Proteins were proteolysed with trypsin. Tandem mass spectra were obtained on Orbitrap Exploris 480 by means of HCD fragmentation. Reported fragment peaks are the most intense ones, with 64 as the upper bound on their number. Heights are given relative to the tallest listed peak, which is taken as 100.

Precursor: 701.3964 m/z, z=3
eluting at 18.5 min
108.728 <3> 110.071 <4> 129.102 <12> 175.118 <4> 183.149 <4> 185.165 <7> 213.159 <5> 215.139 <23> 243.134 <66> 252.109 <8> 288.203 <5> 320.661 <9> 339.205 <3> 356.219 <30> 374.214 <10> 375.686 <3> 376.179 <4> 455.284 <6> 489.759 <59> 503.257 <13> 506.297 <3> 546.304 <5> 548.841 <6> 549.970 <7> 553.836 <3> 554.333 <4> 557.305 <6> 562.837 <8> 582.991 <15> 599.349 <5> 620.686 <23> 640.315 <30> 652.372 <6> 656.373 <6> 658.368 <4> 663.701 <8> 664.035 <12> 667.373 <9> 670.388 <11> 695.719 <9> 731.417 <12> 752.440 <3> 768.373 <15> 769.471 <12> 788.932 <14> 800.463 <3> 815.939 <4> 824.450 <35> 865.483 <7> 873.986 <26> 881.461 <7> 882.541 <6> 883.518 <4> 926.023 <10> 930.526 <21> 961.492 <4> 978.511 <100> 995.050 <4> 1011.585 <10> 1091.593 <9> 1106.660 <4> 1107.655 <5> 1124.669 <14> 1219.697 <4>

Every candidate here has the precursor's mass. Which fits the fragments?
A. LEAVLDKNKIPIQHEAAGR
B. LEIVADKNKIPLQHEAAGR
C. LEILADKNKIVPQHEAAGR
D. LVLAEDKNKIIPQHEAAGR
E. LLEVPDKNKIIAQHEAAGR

LEIVADKNKIPLQHEAAGR, candidate B.

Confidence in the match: confident, 99%
Assignments: y9 (978.51), b2 (243.13), y9^2+ (489.76), y15^2+ (824.45), b3 (356.22), y6 (640.32), y16^2+ (873.99), y17^3+ (620.69), a2 (215.14), y17^2+ (930.53), y16^3+ (582.99), y7 (768.37), y14^2+ (788.93), b10 (1124.67), y5 (503.26), y18^3+ M+1 (664.04), y13^2+ (731.42), b9 (1011.59), y4 (374.21), y10 (1091.59), prec-NH3^3+ (695.72), y12^2+ (667.37), y6^2+ (320.66), y18^3+ (663.70), b10^2+ (562.84), b8-H2O (865.48), y8 (881.46), IV-CO internal (185.17), b4 (455.28), b10-H2O M+1 (1107.66), IV internal (213.16), y10^2+ (546.30), b10-H2O (1106.66), y7-NH3^2+ (376.18), y9-NH3 (961.49), y18^2+ (995.05), y1 (175.12), y12-H2O^2+ (658.37), y11 (1219.70), H immonium (110.07), y15-NH3^2+ (815.94), b10-H2O^2+ (553.84), y7-H2O^2+ (375.69), b9^2+ (506.30), b14^2+ (800.46), PLQ internal (339.21)